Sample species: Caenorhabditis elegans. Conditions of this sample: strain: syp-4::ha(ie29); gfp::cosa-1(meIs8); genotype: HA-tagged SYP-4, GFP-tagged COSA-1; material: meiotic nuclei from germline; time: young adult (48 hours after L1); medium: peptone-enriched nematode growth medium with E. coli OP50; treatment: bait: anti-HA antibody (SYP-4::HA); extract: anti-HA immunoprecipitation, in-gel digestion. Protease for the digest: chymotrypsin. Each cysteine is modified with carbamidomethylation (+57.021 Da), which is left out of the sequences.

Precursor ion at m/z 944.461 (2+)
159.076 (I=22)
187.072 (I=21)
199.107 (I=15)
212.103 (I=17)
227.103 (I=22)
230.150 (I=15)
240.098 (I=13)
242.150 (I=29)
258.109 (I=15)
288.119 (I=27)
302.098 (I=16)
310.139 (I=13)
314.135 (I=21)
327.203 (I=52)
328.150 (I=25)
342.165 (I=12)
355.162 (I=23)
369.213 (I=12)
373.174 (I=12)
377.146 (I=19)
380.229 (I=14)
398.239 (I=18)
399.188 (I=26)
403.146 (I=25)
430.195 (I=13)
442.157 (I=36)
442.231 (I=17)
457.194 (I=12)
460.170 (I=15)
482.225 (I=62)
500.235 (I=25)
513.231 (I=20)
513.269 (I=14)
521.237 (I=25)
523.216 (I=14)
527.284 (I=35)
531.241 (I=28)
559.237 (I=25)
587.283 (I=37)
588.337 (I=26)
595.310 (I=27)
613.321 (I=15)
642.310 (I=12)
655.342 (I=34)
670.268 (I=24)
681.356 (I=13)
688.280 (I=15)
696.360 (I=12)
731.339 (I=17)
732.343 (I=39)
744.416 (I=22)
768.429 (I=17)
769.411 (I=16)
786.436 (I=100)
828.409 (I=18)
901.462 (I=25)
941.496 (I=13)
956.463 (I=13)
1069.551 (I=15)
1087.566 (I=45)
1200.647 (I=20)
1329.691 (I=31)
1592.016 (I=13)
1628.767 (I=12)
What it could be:
1. TGEDGVEISVDPTKAEQL: firm, 99%
PTMs: none
Elemental formula: C79H130N20O33
Explained intensity: 53%
Backbone bonds with an ion: 11 of 17
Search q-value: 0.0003
Protein: Aminomethyltransferase (gcst-1, Q22968)
Protein's organism: Caenorhabditis elegans
Order taken from the database: T1-G2, S9-V10, P12-T13, K14-E16, Q17-L18
Annotated peaks: 159.076 (b2) | 242.150 (y2-H2O) | 288.119 (b3) | 302.098 (GED internal) | 314.135 (DPT internal) | 327.203 (PTK internal) | 398.239 (PTKA internal) | 399.188 (SVDP internal) | 403.146 (b4) | 442.157 (b5-H2O) | 442.231 (y4-H2O) | 460.170 (b5) | 527.284 (PTKAE internal) | 531.241 (a6) | 559.237 (b6) | 588.337 (y5) | 655.342 (PTKAEQ internal) | 670.268 (b7-H2O) | 688.280 (b7) | 768.429 (y7-H2O) | 769.411 (y7-NH3) | 786.436 (y7) | 901.462 (y8) | 1069.551 (y10-H2O) | 1087.566 (y10) | 1200.647 (y11) | 1329.691 (y12) | 1628.767 (b16)